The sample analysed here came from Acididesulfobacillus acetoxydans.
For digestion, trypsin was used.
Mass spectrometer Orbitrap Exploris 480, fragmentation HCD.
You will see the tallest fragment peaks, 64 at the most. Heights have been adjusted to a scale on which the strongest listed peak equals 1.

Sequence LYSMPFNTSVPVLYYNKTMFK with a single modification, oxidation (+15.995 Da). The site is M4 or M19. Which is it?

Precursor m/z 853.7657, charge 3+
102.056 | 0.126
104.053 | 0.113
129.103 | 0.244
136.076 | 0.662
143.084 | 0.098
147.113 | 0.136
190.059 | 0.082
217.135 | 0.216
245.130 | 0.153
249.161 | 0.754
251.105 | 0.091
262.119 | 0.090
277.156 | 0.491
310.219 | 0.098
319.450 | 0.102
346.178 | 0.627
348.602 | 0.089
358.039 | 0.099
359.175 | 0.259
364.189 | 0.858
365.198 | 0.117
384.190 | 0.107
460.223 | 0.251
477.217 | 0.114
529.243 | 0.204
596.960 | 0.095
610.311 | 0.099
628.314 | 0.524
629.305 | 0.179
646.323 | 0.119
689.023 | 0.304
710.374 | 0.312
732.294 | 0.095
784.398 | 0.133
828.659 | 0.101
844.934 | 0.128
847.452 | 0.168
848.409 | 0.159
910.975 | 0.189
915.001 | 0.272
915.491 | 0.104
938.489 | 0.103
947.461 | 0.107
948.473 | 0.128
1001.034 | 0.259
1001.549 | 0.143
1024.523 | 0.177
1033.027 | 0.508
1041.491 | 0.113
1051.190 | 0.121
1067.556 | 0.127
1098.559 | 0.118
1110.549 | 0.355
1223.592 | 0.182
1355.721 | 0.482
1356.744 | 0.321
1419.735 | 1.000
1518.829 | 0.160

M19, not M4, is consistent with y17++ at 1033.027, y8 at 1110.549 and y11 at 1419.735. M19 is the modified position, so the peptide reads LYSMPFNTSVPVLYYNKTM[+15.9949]FK.

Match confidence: 0.99
Marked peaks: y1 at 147.113, y6 at 784.398, y7 at 947.461, y8 at 1110.549, y9 at 1223.592, y11 at 1419.735, y11++ at 710.374, y12 at 1518.829, y15++ at 910.975, y17++ at 1033.027, y18++ at 1098.559, b2 at 277.156, b3 at 364.189, b9 at 1041.491, y1-H2O at 129.103, y6-NH3++ at 384.190, y14-H2O++ at 844.934, y17-CH4SO++ at 1001.034, y17-NH3++ at 1024.523, b3-H2O at 346.178, b4-H2O at 477.217, a2 at 249.161, int. PF-CO at 217.135, int. PF at 245.130, int. YS at 251.105, int. FN at 262.119, int. PFN at 359.175, int. PFNT at 460.223, int. PFNTSV at 646.323, imm(M) at 104.053, imm(Y) at 136.076, y7 iso1 at 948.473